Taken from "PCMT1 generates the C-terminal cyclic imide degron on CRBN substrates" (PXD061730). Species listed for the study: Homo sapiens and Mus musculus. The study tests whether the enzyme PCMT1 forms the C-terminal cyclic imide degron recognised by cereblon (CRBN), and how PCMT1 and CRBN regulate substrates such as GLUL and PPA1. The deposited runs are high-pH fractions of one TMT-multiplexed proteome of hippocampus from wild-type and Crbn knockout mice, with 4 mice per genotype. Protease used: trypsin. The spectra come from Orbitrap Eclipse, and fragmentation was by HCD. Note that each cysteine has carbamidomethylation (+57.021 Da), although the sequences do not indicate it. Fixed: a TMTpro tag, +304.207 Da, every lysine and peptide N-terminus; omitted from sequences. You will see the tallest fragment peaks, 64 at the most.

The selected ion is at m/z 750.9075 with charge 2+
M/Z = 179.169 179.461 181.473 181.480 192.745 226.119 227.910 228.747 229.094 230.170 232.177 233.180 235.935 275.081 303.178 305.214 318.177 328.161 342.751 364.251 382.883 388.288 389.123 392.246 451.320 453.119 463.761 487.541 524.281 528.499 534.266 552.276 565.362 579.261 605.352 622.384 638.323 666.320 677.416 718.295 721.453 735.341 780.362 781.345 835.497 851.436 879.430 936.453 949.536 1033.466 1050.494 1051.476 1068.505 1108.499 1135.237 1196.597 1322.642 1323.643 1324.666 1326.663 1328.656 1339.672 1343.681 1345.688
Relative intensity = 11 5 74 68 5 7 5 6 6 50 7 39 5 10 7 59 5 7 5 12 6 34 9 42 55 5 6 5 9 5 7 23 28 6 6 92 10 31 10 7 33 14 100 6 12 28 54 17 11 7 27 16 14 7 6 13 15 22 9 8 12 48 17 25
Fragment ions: y1 +K 451.320, y2 +N 565.362, y3 +G 622.384, y4 +V 721.453, y5 +N 835.497, y6 +N 949.536, b1 +S 392.246, b2 +C 552.276, b3 +N 666.320, b4 +N 780.362, b5 +V 879.430, b6 +G 936.453, b7 +N 1050.494, y3-NH3 605.352, b2-H2O 534.266, b7-NH3 1033.466, a1 364.251, a2 524.281, a3 638.323, a5 851.436, int. NN 229.094, int. CN 275.081, int. NNV 328.161, int. CNN 389.123, whole tag 305.214
Call: SCNNVGNK (secure, 99%)
Theoretical neutral mass: 1499.8012 Da | Error: -0.5 ppm | Share of listed intensity explained: 53% | Bond coverage: 7 of 7 | Precursor neutral mass: 1499.800 Da | Residues whose order the peaks leave open: none